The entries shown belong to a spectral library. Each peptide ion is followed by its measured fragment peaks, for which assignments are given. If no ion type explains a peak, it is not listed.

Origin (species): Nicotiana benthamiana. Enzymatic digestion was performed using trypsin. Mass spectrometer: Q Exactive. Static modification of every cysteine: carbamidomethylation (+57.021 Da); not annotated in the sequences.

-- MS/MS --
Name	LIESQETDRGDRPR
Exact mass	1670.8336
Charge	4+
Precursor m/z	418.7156
101.071 | 18 = imm. Q
102.055 | 27 = imm. E
175.118 | 18 = y1
199.180 | 100 = a2
214.640 | 18 = y3²⁺
227.175 | 13 = b2
272.171 | 17 = y2
370.201 | 15 = y6-NH3²⁺
378.714 | 39 = y6²⁺
439.548 | 46 = y11³⁺
478.238 | 15 = y8-NH3²⁺
482.562 | 86 = y12³⁺
520.257 | 28 = y13³⁺
542.763 | 16 = y9-NH3²⁺
606.789 | 15 = y10-NH3²⁺
649.813 | 17 = y11-H2O²⁺
650.310 | 25 = y11-NH3²⁺
658.819 | 33 = y11²⁺
714.832 | 14 = y12-NH3²⁺
723.340 | 20 = y12²⁺
Chance of being right: 0.99

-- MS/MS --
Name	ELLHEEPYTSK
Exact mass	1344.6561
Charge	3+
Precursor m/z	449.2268
102.055 | 33 = a1
110.071 | 53 = imm. H
129.102 | 100 = y1-H2O
130.086 | 38 = y1-NH3
136.076 | 72 = imm. Y
147.113 | 46 = y1
215.139 | 20 = a2
216.134 | 12 = y2-H2O
233.128 | 14 = int PY-CO
234.145 | 34 = y2
251.150 | 26 = int LH
261.124 | 8 = int PY
267.109 | 13 = int HE
298.157 | 19 = y5²⁺
335.192 | 45 = y3
378.140 | 10 = int HEE-H2O
380.192 | 9 = int LHE
396.152 | 8 = int HEE
475.266 | 27 = b4-H2O
495.730 | 13 = y8²⁺
498.255 | 19 = y4
595.309 | 23 = y5
604.309 | 28 = b5-H2O
733.351 | 37 = b6-H2O
Chance of being right: 0.99

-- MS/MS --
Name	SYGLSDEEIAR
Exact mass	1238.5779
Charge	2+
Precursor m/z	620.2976
102.055 | 6 = imm. E
136.076 | 57 = imm. Y
143.118 | 32 = int GL-CO
171.113 | 8 = int GL
173.128 | 5 = int LS-CO
175.119 | 23 = y1
201.123 | 7 = int LS
215.139 | 13 = int EI-CO
223.108 | 100 = a2
243.133 | 9 = int EI
246.156 | 5 = y2
251.102 | 24 = b2
308.124 | 34 = b3
359.240 | 4 = y3
488.283 | 6 = y4
617.327 | 14 = y5
732.352 | 13 = y6
819.384 | 52 = y7
932.469 | 10 = y8
989.488 | 56 = y9
Chance of being right: 0.99

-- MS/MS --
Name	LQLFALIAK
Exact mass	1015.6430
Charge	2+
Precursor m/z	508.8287
120.081 | 39 = imm. F
129.102 | 23 = y1-H2O
130.086 | 15 = y1-NH3
147.113 | 25 = y1
185.128 | 10 = int AL
214.155 | 14 = a2
218.150 | 42 = y2
219.113 | 15 = int FA
225.123 | 43 = b2-NH3
233.165 | 8 = int LF-CO
242.150 | 100 = b2
261.159 | 23 = int LF
298.212 | 13 = int ALI
331.234 | 31 = y3
332.197 | 89 = int LFA
444.319 | 18 = y4
445.279 | 38 = int LFAL
515.355 | 26 = y5
556.313 | 14 = b5-NH3
662.423 | 42 = y6
775.507 | 69 = y7
886.541 | 18 = y8-NH3
Chance of being right: 0.99